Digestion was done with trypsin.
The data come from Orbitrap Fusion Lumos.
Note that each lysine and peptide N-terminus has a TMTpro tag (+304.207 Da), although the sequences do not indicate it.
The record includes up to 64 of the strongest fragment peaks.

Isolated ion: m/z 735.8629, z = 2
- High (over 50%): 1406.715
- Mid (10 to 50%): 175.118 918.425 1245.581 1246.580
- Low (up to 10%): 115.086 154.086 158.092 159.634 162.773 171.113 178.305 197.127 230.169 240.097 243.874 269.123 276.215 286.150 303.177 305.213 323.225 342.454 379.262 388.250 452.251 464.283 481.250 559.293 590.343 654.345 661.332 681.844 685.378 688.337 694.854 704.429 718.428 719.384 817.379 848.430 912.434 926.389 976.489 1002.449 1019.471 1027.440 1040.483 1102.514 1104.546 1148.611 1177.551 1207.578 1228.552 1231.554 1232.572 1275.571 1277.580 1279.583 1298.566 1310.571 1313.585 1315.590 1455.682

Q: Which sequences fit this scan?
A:
1) M[+15.9949]TTEEQQQR [very high]

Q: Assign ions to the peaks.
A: {"y1-NH3+": 158.092, "y1+": 175.118, "y2-NH3+": 286.150, "y2+": 303.177, "cleaved tag": 305.213, "b1+": 452.251, "y4+": 559.293, "b3-CH4SO+": 590.343, "b3+": 654.345, "y5+": 688.337, "b4-CH4SO+": 719.384, "y6+": 817.379, "b5-CH4SO+": 848.430, "b5+": 912.434, "y7+": 918.425, "b6-CH4SO+": 976.489, "y8-NH3+": 1002.449, "y8+": 1019.471, "b6+": 1040.483, "b7-CH4SO+": 1104.546, "b8-NH3+": 1279.583}

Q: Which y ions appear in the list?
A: y1, y2, y4, y5, y6, y7 and y8.